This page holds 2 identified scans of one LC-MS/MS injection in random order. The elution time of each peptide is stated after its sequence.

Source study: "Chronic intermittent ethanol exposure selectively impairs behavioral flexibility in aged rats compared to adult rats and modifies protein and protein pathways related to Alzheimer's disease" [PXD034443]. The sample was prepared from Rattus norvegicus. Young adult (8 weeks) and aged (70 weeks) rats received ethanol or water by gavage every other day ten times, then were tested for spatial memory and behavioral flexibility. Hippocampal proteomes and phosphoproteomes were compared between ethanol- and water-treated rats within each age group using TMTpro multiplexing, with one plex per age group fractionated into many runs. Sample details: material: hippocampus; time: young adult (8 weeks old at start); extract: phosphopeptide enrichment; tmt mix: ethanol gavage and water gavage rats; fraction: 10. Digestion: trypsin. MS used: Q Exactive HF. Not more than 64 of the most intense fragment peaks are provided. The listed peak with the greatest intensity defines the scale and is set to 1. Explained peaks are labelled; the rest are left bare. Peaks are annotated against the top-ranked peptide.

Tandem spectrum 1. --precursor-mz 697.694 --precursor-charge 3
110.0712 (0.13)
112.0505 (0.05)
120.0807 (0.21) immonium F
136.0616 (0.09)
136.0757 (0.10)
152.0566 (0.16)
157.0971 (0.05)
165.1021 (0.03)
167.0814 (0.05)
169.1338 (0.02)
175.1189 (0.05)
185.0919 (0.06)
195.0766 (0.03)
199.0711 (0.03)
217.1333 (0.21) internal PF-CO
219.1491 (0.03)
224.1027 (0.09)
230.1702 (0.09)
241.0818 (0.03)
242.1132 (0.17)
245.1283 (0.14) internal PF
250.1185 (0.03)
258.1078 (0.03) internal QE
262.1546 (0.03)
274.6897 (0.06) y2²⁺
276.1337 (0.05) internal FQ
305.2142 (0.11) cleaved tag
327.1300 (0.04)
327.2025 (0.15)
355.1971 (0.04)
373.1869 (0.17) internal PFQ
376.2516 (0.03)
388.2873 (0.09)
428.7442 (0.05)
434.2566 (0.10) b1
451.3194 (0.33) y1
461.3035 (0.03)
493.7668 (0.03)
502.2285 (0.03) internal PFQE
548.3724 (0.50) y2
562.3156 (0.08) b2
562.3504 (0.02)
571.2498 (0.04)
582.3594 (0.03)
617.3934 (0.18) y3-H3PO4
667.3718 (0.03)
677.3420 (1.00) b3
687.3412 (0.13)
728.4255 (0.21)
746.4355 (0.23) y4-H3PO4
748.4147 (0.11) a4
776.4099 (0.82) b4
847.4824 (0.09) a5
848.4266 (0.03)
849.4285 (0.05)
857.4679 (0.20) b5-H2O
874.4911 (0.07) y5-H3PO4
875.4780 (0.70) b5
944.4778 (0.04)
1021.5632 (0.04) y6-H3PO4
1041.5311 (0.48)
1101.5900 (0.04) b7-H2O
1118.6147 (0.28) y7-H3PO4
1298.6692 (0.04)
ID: (tmtpro)-EQDVVPFQES(ph)PK(tmtpro) - very high
tR = 90.7 min

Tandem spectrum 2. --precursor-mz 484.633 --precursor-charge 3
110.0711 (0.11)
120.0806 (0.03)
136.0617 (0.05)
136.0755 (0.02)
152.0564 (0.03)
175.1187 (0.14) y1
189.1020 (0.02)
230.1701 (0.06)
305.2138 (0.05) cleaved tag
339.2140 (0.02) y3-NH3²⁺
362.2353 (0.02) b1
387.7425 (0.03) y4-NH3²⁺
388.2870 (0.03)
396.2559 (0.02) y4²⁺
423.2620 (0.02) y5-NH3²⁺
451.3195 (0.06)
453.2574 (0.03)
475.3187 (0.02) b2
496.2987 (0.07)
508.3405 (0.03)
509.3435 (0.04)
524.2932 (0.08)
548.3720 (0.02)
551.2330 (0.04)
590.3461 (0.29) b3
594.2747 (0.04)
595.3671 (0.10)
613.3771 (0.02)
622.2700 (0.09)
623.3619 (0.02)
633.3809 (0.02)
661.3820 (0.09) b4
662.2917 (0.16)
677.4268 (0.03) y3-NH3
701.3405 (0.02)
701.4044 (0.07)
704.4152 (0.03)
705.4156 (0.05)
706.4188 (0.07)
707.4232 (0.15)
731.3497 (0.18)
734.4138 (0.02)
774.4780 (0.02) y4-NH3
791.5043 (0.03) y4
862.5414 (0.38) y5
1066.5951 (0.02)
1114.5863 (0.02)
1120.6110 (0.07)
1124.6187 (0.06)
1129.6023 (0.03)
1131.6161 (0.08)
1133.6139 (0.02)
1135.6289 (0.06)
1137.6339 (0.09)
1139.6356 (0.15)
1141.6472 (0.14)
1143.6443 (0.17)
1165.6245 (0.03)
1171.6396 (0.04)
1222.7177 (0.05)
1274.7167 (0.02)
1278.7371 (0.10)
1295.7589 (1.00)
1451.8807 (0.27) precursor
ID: (tmtpro)-GLDAPSK(tmtpro)R - very high
tR = 41.8 min